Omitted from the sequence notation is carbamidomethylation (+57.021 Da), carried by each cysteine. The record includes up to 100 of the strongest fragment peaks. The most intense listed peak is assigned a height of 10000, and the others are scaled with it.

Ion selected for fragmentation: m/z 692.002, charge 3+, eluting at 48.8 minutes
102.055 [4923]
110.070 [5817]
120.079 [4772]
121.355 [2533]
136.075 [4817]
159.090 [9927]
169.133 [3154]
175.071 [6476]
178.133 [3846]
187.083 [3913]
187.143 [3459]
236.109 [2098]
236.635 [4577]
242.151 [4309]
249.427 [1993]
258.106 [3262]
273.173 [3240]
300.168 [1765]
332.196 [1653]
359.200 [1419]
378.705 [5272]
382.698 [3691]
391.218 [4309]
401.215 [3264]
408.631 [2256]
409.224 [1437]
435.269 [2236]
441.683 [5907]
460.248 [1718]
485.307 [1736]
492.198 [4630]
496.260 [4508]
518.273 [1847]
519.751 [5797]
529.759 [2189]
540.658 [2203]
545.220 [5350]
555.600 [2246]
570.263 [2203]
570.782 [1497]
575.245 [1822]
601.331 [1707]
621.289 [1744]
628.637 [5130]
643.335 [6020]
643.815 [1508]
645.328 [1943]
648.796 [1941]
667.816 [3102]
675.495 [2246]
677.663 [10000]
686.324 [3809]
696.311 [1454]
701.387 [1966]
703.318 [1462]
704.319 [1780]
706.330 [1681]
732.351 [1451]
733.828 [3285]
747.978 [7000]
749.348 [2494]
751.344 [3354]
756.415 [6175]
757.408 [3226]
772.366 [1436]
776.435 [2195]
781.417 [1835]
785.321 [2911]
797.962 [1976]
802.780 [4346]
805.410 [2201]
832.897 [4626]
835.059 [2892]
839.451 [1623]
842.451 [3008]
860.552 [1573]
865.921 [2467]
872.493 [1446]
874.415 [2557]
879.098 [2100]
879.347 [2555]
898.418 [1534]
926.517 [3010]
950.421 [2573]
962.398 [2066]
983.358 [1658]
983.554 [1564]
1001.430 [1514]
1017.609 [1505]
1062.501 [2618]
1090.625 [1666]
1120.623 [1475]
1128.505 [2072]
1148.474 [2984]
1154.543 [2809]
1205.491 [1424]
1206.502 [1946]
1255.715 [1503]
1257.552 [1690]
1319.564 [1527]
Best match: no reliable match

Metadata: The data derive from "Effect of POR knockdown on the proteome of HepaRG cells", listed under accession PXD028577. The analysed material came from Homo sapiens. Experimental condition: strain: HepaRG; material: differentiated HepaRG cells. The proteins had been digested by trypsin. Measured on 6550 iFunnel Q-TOF LC/MS.